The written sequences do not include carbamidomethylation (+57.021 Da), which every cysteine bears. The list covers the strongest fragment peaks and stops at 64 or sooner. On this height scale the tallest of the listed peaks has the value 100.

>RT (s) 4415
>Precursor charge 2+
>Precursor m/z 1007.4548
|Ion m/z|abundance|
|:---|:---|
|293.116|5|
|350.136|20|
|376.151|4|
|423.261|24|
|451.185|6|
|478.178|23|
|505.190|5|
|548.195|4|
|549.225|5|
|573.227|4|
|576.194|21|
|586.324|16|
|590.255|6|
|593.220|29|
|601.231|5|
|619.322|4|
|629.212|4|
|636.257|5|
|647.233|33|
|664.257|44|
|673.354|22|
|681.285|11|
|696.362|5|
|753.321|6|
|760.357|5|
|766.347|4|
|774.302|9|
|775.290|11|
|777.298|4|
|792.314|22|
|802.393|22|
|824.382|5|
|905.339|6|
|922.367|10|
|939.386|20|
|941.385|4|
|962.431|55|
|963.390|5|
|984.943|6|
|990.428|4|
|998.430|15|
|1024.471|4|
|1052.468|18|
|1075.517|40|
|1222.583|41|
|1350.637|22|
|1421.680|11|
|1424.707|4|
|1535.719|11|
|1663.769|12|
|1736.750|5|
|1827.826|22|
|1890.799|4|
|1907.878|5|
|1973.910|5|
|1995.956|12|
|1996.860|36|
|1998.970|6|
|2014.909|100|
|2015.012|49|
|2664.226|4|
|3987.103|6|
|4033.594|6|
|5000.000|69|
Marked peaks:
423.261 y3 +YLK
586.324 y4 +Y
673.354 y5 +S
802.393 y6 +E
962.431 y7 +C
1075.517 y8 +L
1222.583 y9 +F
1350.637 y10 +Q
1421.680 y11 +A
1535.719 y12 +N
1827.826 y14 +YE
350.136 b3 +DAY
593.220 b5 +EN
664.257 b6 +A
792.314 b7 +Q
939.386 b8 +F
1052.468 b9 +L
576.194 b5-17
647.233 b6-17
774.302 b7-18
775.290 b7-17
922.367 b8-17
1024.471 a9
293.116 int YE
Proposed peptide: DAYENAQFLCESYYLK (99%)
Mass error: +6.2 ppm | Explained intensity: 53%

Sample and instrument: The sample comes from Adineta vaga. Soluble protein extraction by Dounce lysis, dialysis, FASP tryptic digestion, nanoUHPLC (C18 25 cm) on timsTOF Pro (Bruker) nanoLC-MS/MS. Experimental condition: material: whole animal soluble protein extract. Cleaved with trypsin. The peptides were measured on timsTOF Pro.